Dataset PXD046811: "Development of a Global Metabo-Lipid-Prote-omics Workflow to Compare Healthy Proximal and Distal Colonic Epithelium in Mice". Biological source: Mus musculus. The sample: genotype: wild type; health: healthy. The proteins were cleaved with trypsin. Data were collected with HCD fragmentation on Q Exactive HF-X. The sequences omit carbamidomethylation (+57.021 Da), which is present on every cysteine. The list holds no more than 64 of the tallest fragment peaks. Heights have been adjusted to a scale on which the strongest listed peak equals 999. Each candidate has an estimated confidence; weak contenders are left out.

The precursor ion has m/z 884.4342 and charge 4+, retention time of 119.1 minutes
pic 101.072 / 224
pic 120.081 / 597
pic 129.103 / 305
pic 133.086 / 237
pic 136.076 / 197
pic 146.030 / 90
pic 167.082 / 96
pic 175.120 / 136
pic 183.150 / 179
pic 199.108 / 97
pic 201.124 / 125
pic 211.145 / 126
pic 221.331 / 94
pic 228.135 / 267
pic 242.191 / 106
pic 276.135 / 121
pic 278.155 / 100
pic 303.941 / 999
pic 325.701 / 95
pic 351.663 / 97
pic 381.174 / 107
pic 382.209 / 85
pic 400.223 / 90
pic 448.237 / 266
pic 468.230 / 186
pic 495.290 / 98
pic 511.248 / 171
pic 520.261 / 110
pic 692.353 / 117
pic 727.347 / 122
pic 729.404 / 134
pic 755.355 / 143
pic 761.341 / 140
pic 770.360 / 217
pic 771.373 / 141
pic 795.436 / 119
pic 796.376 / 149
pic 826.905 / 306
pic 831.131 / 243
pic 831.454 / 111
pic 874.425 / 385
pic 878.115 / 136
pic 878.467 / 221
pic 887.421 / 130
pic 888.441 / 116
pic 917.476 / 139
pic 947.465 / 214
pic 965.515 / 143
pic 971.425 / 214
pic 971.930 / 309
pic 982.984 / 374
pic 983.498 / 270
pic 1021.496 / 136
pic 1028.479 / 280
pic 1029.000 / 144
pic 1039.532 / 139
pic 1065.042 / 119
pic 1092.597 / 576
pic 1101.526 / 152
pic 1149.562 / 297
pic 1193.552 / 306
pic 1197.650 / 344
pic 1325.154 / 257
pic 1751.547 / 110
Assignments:
175.120: y1
448.237: y3
770.360: y12 2+
826.905: y13 2+
947.465: y15 2+
982.984: y16 2+
1039.532: y17 2+
228.135: b2
400.223: b4
887.421: b8
874.425: y14-H2O 2+
382.209: b4-H2O
495.290: b5-H2O
101.072: immonium Q
120.081: immonium F
136.076: immonium Y
Call: INTAIQDMPESQEIAQLLSGSYIHYFHCLR (0.90)
Modified residues: only the fixed ones
Chemical formula: C156H240N42O48S2
Explained intensity: 29%
Bond coverage: 10 of 29
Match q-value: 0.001
Protein: CDK5 regulatory subunit-associated protein 3 (Cdk5rap3, Q99LM2)
Position in protein: 41-70
Species: Mus musculus
Measured neutral mass: 3533.708 Da
Stretches of unproven order: I1-N2, T3-A4, I5-M8, P9-E13, Q16-L17, S19-H27, C28-L29